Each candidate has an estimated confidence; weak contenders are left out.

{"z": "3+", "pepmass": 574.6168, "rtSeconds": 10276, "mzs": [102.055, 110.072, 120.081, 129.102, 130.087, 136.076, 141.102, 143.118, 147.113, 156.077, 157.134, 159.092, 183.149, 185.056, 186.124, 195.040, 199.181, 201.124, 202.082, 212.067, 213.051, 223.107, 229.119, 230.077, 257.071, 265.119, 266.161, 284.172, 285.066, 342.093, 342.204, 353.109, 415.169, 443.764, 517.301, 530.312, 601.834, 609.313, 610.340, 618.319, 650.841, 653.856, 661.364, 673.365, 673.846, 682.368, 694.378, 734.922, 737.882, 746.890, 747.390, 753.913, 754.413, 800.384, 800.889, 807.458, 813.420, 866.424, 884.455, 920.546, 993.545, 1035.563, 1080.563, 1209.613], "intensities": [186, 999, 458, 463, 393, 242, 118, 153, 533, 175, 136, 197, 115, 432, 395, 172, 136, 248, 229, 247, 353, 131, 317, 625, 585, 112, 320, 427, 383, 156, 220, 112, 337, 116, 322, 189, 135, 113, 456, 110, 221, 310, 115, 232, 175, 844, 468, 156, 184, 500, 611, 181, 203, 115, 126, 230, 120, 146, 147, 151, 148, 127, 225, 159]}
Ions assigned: 147.11 (y1 +K), 284.17 (y2 +H), 530.31 (y4 +FV), 443.76 (y7 2+ +RSL), 517.30 (y8 2+ +F), 610.34 (y9 2+ +W), 653.86 (y10 2+ +S), 682.37 (y11 2+ +G), 746.89 (y12 2+ +E), 230.08 (b2 +DN), 129.10 (y1-H2O), 130.09 (y1-NH3), 266.16 (y2-H2O), 601.83 (y9-NH3 2+), 673.37 (y11-H2O 2+), 737.88 (y12-H2O 2+), 212.07 (b2-H2O), 213.05 (b2-NH3), 342.09 (b3-NH3), 202.08 (a2), 201.12 (int(SL)), 102.06 (imm(E)), 110.07 (imm(H)), 120.08 (imm(F)), 159.09 (imm(W)), 747.39 (y12 2+ isotope)
Top candidate: DNEGSWFRSLFVHK, confident, 99%
Mods: none | Theoretical neutral mass: 1720.8322 Da | Precursor mass error: -2.1 ppm | Matched intensity: 56% | Backbone bonds with an ion: 9 of 13 | Neutral mass: 1720.829 Da | Order not shown by the fragments: D1-N2, R8-L10, F11-V12

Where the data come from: The material is from Homo sapiens. Recorded for this sample: method: Q Exactive, LC-MS/MS. The peptides result from digestion with trypsin. The technique used to fragment the peptides was HCD.